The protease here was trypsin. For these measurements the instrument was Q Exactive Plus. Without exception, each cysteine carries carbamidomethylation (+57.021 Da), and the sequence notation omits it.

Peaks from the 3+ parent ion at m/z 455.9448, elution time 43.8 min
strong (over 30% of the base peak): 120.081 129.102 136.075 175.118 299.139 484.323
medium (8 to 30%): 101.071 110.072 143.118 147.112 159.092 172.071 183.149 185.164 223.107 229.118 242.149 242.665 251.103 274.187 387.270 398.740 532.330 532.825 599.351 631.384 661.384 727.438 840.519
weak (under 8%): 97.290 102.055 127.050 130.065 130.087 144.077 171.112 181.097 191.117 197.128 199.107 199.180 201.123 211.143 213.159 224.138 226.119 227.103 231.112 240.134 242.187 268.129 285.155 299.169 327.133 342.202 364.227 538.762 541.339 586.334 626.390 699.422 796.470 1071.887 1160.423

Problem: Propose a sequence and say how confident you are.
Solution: NGLQLLKDPLVR
Assignment confidence: 99%
Not ruled out: -

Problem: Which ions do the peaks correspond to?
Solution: 101.071 imm(Q) | 144.077 a2 | 172.071 b2 | 175.118 y1 | 242.665 y4²⁺ | 268.129 b3-NH3 | 274.187 y2 | 285.155 b3 | 299.169 internal GLQ | 364.227 y6²⁺ | 387.270 y3 | 484.323 y4 | 532.330 y9-H2O²⁺ | 532.825 y9-NH3²⁺ | 541.339 y9²⁺ | 599.351 y5 | 626.390 y11²⁺ | 727.438 y6

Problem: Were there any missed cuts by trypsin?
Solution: 1; cleavage was missed after K7.

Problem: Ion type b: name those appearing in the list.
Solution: b2 and b3.